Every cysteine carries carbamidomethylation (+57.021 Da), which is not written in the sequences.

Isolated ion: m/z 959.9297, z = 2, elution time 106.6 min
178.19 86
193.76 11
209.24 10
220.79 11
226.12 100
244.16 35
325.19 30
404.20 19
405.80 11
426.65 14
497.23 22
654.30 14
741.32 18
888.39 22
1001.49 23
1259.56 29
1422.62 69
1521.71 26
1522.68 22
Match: GDPQVYEELFSYSCPK
Estimated probability: 99%
Calculated mass: 1917.8455 Da
Mass error: -0.3 ppm
Matched intensity: 63%
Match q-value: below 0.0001
Protein's organism: Homo sapiens
Stretches of unproven order: G1-V5, E7-L9, Y12-S13, P15-K16
Interpreted peaks:
244.16	y2
404.20	y3
654.30	y5
741.32	y6
888.39	y7
1259.56	y10
1422.62	y11
497.23	b5
226.12	internal-PQ
325.19	internal-PQV

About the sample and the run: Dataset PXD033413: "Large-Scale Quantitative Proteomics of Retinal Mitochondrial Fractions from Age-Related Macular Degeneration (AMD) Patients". This sample is of Homo sapiens origin. Recorded for this sample: material: retinal pigment epithelium, organelle-enriched fraction; clinical group: no AMD (Minnesota Grading System stage 1). The digest was prepared with trypsin. Data acquired on Orbitrap Fusion Lumos.